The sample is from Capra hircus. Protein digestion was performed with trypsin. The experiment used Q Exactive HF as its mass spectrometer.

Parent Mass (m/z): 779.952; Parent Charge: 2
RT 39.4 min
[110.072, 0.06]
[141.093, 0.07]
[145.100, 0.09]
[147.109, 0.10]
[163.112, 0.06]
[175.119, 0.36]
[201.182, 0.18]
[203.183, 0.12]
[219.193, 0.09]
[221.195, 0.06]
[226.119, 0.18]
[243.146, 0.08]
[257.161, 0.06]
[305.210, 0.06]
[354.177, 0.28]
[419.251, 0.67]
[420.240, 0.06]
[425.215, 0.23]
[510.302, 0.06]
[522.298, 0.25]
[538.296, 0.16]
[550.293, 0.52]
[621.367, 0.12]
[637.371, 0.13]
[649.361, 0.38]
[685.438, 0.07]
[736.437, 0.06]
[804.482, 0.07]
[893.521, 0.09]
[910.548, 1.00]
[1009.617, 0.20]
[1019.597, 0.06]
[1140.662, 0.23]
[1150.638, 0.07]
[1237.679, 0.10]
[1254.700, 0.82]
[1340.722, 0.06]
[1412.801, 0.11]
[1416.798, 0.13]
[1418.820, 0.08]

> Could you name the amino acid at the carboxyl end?
Residue: arginine (R).

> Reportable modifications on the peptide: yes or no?
Yes, an iTRAQ 8-plex tag on the N-terminus.

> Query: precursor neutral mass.
Subtract 1.00728 from the m/z and multiply the result by 2: 1557.889 Da.

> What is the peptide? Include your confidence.
[+304.2054]-NMVPQQALVVR
Assignment confidence: 0.99

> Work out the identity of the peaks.
| m/z | ion |
|---|---|
| 910.548 | y8 |
| 419.251 | b1 |
| 550.293 | b2 |
| 649.361 | b3 |
| 175.119 | y1 |
| 354.177 | int. PQQ |
| 522.298 | a2 |
| 1140.662 | y10 |
| 425.215 | int. PQQA |
| 1009.617 | y9 |
| 226.119 | int. PQ |
| 538.296 | int. PQQAL |
| 637.371 | int. PQQALV |
| 621.367 | a3 |
| 893.521 | y8-NH3 |
| 685.438 | y6 |
| 257.161 | y2-NH3 |

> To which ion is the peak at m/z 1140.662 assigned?
At m/z 1140.662 the ion is y10, which denotes the last 10 residues (MVPQQALVVR), charge 1+.

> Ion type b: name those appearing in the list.
b1, b2 and b3.